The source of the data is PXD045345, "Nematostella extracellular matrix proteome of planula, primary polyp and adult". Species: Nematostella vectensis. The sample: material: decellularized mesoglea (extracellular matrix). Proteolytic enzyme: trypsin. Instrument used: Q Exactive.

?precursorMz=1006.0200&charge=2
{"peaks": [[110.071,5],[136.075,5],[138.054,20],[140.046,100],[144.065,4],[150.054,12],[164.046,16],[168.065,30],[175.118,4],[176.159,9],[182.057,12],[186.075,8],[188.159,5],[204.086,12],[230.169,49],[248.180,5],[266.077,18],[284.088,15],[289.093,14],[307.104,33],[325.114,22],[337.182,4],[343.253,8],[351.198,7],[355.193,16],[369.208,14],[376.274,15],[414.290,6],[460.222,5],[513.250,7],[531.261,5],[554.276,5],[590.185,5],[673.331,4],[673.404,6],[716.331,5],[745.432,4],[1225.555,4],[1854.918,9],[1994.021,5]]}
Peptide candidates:
* [TMT6plex]-LASTALSAEDC[Carbamidomethyl]SAEK[TMT6plex]: high, 90%
Elemental formula: C78[13C]8H145N19[15N]2O31S; Calculated monoisotopic mass: 2010.0345 Da; Error: -4.5 ppm; Intensity explained: 17%; Cleavages seen: 5 of 14; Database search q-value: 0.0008; Species: Nematostella vectensis; Measured neutral mass: 2010.025 Da; Order not fixed by the main ion series: S3-A5, S7-E14
Peak labels: intact tag 230.169, b1 343.253, y1 376.274, b2 414.290, b5 673.404, y9 1225.555